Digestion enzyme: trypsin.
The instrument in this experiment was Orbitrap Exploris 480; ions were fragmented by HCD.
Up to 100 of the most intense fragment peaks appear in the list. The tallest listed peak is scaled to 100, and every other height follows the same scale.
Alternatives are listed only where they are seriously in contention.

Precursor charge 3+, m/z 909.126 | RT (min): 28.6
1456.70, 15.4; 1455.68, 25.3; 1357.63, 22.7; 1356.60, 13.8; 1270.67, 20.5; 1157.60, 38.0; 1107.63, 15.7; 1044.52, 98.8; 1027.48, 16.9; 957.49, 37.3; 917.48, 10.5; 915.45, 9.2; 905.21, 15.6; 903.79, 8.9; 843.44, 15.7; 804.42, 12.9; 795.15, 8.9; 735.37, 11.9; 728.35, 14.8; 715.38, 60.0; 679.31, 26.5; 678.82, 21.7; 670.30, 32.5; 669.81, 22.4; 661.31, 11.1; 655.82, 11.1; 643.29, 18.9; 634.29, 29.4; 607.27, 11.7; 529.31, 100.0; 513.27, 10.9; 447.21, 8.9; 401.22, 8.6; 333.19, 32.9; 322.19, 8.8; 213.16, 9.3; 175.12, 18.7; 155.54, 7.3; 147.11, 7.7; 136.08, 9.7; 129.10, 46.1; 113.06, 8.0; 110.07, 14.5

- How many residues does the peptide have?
  A total of 26 residues.

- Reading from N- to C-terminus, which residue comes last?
  Arginine (R)

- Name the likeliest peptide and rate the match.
  ADGSYIKFDSNSAVLLSNQGEPVGTR
Conf.: 99%

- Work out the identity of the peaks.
  175.12  y1
333.19  y3
529.31  y5
715.38  y7
843.44  y8
957.49  y9
1044.52  y10
1157.60  y11
1270.67  y12
607.27  b6
735.37  b7
643.29  b12^2+
1356.60  b13
678.82  b13^2+
1455.68  b14
728.35  b14^2+
1027.48  y10-NH3
634.29  b12-H2O^2+
669.81  b13-H2O^2+
670.30  b13-NH3^2+
213.16  int(VL)
136.08  Y immonium
679.31  b13^2+ M+1

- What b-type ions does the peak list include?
  b6, b7, b12, b13 and b14.

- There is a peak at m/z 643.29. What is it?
  m/z 643.29 corresponds to b12^2+, i.e. the first 12 residues (ADGSYIKFDSNS), charge 2+.

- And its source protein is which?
  Large ribosomal subunit protein uL14 (rplN, A0A4P6HMI7, Solidesulfovibrio carbinolicus), residues 72 to 97.

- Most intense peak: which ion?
  The peak at m/z 529.31 is the ion y5, which here means the last 5 residues (PVGTR), charge 1+.